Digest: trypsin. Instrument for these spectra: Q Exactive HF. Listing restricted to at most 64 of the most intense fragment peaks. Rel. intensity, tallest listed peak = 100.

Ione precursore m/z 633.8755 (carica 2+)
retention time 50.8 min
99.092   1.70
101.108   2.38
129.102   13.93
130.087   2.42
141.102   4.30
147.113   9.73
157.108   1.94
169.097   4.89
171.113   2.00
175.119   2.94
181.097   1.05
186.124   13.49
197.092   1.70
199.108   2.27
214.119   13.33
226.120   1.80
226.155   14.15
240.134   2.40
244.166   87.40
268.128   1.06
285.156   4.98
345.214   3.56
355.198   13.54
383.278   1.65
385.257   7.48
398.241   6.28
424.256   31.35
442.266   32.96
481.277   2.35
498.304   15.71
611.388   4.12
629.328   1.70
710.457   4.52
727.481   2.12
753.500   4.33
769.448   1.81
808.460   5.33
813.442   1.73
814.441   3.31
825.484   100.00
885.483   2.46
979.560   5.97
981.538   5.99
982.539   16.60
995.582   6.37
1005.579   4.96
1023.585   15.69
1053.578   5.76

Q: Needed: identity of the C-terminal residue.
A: K = lysine.

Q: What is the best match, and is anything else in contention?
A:
#1 RLIDIVDPTPK (confidence 99%)

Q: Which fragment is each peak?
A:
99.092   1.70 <unassigned>
101.108   2.38 <imm. K>
129.102   13.93 <y1-18>
130.087   2.42 <y1-17>
141.102   4.30 <unassigned>
147.113   9.73 <y1>
157.108   1.94 <unassigned>
169.097   4.89 <unassigned>
171.113   2.00 <PT-28 internal>
175.119   2.94 <unassigned>
181.097   1.05 <PT-18 internal>
186.124   13.49 <unassigned>
197.092   1.70 <unassigned>
199.108   2.27 <PT internal>
214.119   13.33 <unassigned>
226.120   1.80 <unassigned>
226.155   14.15 <y2-18>
240.134   2.40 <unassigned>
244.166   87.40 <y2>
268.128   1.06 <unassigned>
285.156   4.98 <unassigned>
345.214   3.56 <y3>
355.198   13.54 <unassigned>
383.278   1.65 <b3>
385.257   7.48 <unassigned>
398.241   6.28 <unassigned>
424.256   31.35 <y4-18>
442.266   32.96 <y4>
481.277   2.35 <b4-17>
498.304   15.71 <b4>
611.388   4.12 <b5>
629.328   1.70 <unassigned>
710.457   4.52 <b6>
727.481   2.12 <unassigned>
753.500   4.33 <unassigned>
769.448   1.81 <y7>
808.460   5.33 <b7-17>
813.442   1.73 <unassigned>
814.441   3.31 <unassigned>
825.484   100.00 <b7>
885.483   2.46 <unassigned>
979.560   5.97 <unassigned>
981.538   5.99 <unassigned>
982.539   16.60 <unassigned>
995.582   6.37 <unassigned>
1005.579   4.96 <b9-18>
1023.585   15.69 <b9>
1053.578   5.76 <unassigned>
Probable second peptide in the scan: NVAPAALEDPIR, 2+, precursor 633.35. Ions: y1 175.119, b2 214.119, b3 285.156, y3 385.257, y5 629.328, y9 981.538